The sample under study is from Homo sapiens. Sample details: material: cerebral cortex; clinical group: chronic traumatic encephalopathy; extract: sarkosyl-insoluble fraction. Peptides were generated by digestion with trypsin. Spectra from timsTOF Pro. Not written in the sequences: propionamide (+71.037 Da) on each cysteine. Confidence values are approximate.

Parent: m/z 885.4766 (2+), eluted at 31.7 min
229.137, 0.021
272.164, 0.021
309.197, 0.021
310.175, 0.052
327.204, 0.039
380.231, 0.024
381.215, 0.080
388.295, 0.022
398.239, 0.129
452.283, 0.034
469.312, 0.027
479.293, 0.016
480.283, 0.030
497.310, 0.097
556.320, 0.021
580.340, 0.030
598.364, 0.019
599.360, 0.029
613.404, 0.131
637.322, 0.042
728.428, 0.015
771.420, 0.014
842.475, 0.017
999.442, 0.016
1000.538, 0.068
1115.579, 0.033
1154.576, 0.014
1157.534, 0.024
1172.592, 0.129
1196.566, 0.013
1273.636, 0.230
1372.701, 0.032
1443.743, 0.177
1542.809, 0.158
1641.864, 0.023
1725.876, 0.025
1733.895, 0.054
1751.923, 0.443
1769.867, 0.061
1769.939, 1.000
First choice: QVVAVTGDGTNDGPALKK
Probability correct: 99%
Not ruled out: none close
Monoisotopic mass: 1768.9319 Da | Precursor error: +3.8 ppm | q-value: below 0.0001
Labelled peaks:
- b(3)-H2O, 309.197
- b(3)-NH3, 310.175
- b(3), 327.204
- b(4)-H2O, 380.231
- b(4)-NH3, 381.215
- y(3), 388.295
- b(4), 398.239
- a(5), 469.312
- b(5)-H2O, 479.293
- b(5)-NH3, 480.283
- b(5), 497.310
- b(6)-H2O, 580.340
- b(6), 598.364
- y(6), 613.404
- y(13)²⁺, 637.322
- y(7), 728.428
- y(8), 842.475
- y(10), 1000.538
- y(11), 1115.579
- y(12)-H2O, 1154.576
- b(12), 1157.534
- y(12), 1172.592
- b(13)-H2O, 1196.566
- y(13), 1273.636
- y(14), 1372.701
- y(15), 1443.743
- y(16), 1542.809
- y(17), 1641.864
- prec, 1769.939